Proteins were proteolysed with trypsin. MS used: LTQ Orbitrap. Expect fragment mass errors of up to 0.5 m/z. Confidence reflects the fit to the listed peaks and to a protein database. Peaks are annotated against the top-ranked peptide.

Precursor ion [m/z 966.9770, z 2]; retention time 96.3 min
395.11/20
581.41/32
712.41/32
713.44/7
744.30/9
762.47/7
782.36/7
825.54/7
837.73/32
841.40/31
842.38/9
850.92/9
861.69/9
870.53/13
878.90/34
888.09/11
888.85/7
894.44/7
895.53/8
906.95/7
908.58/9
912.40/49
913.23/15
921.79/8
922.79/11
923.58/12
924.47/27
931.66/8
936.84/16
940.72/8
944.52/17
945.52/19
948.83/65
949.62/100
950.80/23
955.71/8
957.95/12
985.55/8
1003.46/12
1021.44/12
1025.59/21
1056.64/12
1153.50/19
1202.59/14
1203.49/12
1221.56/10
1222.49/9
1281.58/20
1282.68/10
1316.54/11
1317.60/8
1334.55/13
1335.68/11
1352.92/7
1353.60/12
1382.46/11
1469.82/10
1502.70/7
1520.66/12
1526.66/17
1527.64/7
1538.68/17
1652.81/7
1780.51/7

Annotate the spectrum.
[(395.11, "y3"), (581.41, "y4"), (712.41, "y5"), (841.40, "y6"), (912.40, "y7"), (1025.59, "y8"), (1153.50, "y9"), (1281.58, "y10"), (1382.46, "y11"), (1469.82, "y12"), (1526.66, "y13"), (837.73, "y14++"), (888.09, "y15++"), (931.66, "y16++"), (908.58, "b9"), (1021.44, "b10"), (1221.56, "b12"), (1538.68, "b14"), (894.44, "y7-H2O"), (895.53, "y7-NH3"), (878.90, "y15-H2O++"), (762.47, "b8-H2O"), (1003.46, "b10-H2O"), (1334.55, "b13-H2O"), (1520.66, "b14-H2O"), (957.95, "precursor-H2O++"), (713.44, "y5 13C"), (842.38, "y6 13C"), (913.23, "y7 13C"), (1222.49, "b12 13C"), (1282.68, "y10 13C"), (1335.68, "b13-H2O 13C"), (1527.64, "y13 13C")]

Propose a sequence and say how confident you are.
- ASTFGSTQQLAEMWLEK(+6.02) (very strong, 99%)

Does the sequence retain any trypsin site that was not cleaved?
None were missed.

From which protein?
Chondroitin sulfate synthase 1 (Chsy1, Q6ZQ11), residues 767 to 783.

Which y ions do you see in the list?
y3, y4, y5, y6, y7, y8, y9, y10, y11, y12, y13, y14, y15 and y16.